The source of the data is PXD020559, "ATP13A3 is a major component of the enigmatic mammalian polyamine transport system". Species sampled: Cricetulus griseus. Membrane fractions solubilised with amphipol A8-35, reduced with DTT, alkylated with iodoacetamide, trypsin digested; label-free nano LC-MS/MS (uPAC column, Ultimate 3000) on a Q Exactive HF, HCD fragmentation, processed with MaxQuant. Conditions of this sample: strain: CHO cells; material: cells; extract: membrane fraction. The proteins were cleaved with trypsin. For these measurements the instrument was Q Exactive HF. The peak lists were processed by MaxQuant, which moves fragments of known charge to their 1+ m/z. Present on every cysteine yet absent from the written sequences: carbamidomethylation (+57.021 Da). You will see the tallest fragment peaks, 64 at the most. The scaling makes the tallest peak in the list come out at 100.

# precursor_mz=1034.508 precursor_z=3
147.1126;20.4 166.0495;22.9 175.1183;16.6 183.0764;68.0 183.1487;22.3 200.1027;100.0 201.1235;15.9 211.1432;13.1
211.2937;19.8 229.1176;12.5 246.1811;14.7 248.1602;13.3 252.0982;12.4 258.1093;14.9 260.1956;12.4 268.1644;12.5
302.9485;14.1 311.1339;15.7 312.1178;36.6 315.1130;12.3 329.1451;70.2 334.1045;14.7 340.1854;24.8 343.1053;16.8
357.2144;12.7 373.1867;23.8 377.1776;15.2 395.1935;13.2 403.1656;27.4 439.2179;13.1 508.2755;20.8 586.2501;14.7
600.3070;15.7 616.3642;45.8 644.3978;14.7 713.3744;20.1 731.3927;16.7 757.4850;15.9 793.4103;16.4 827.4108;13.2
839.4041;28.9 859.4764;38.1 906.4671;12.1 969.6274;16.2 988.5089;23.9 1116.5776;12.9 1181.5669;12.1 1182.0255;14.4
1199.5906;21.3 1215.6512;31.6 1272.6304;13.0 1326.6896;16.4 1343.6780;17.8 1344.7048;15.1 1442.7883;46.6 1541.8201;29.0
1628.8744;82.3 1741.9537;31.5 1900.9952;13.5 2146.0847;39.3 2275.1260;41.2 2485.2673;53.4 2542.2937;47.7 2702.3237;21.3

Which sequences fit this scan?
AQEACGPLEMDSALSVVQNLEKDLQEVK
ID confidence: 0.99

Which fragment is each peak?
147.1126 -> y1, 246.1811 -> y2, 616.3642 -> y5, 731.3927 -> y6, 859.4764 -> y7, 988.5089 -> y8, 1215.6512 -> y10, 1442.7883 -> y12, 1541.8201 -> y13, 1628.8744 -> y14, 1741.9537 -> y15, 2146.0847 -> y19, 2275.1260 -> y20, 2485.2673 -> y22, 2542.2937 -> y23, 2702.3237 -> y24, 200.1027 -> b2, 329.1451 -> b3, 357.2144 -> y3-H2O, 713.3744 -> y6-H2O, 1326.6896 -> y11-NH3, 183.0764 -> b2-NH3, 311.1339 -> b3-H2O, 312.1178 -> b3-NH3, 183.1487 -> int. PL-CO, 201.1235 -> int. LS, 211.1432 -> int. PL, 229.1176 -> int. DL, 258.1093 -> int. QE, 268.1644 -> int. GPL, 315.1130 -> int. CGP, 334.1045 -> int. MDS, 340.1854 -> int. PLE, 586.2501 -> int. PLEMD

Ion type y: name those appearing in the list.
y1, y2, y5, y6, y7, y8, y10, y12, y13, y14, y15, y19, y20, y22, y23 and y24.

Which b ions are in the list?
b2 and b3.